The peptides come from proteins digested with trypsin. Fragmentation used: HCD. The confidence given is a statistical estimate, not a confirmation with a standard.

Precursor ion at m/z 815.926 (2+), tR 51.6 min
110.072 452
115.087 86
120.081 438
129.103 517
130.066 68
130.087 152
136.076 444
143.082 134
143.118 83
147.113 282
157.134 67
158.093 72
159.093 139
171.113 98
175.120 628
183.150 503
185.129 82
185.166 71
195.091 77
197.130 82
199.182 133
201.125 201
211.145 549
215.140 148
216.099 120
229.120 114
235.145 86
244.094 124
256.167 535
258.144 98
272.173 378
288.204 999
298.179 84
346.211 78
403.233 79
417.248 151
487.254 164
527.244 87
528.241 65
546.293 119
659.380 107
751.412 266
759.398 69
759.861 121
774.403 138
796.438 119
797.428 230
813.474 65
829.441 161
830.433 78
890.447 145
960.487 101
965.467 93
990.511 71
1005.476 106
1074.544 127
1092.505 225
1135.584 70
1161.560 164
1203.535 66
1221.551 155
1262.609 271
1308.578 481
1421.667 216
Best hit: AALITSNWDIEAAQK
Probability: 99%
PTMs: none
Chemical formula: C72H115N19O24
Backbone bonds with an ion: 11 of 14
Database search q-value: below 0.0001
Explained peaks:
110.072 452 unassigned
115.087 86 a2
120.081 438 unassigned
129.103 517 y1-H2O
130.066 68 unassigned
130.087 152 y1-NH3
136.076 444 unassigned
143.082 134 b2
143.118 83 unassigned
147.113 282 y1
157.134 67 unassigned
158.093 72 unassigned
159.093 139 imm(W)
171.113 98 unassigned
175.120 628 unassigned
183.150 503 unassigned
185.129 82 unassigned
185.166 71 unassigned
195.091 77 unassigned
197.130 82 unassigned
199.182 133 unassigned
201.125 201 unassigned
211.145 549 unassigned
215.140 148 unassigned
216.099 120 unassigned
229.120 114 unassigned
235.145 86 unassigned
244.094 124 unassigned
256.167 535 b3
258.144 98 y2-NH3
272.173 378 unassigned
288.204 999 unassigned
298.179 84 unassigned
346.211 78 y3
403.233 79 unassigned
417.248 151 y4
487.254 164 unassigned
527.244 87 unassigned
528.241 65 unassigned
546.293 119 y5
659.380 107 y6
751.412 266 unassigned
759.398 69 unassigned
759.861 121 unassigned
774.403 138 y7
796.438 119 unassigned
797.428 230 unassigned
813.474 65 unassigned
829.441 161 unassigned
830.433 78 unassigned
890.447 145 unassigned
960.487 101 y8
965.467 93 unassigned
990.511 71 unassigned
1005.476 106 unassigned
1074.544 127 unassigned
1092.505 225 unassigned
1135.584 70 unassigned
1161.560 164 y10
1203.535 66 unassigned
1221.551 155 unassigned
1262.609 271 y11
1308.578 481 unassigned
1421.667 216 unassigned
Further peaks fit a co-eluting peptide: LPLSESDMQVELDR [z=2] - y1 175.12, b2 211.15, y3 403.23, y7 890.45, y8 1005.48, y9 1092.51, y10 1221.55, y11 1308.58, y12 1421.67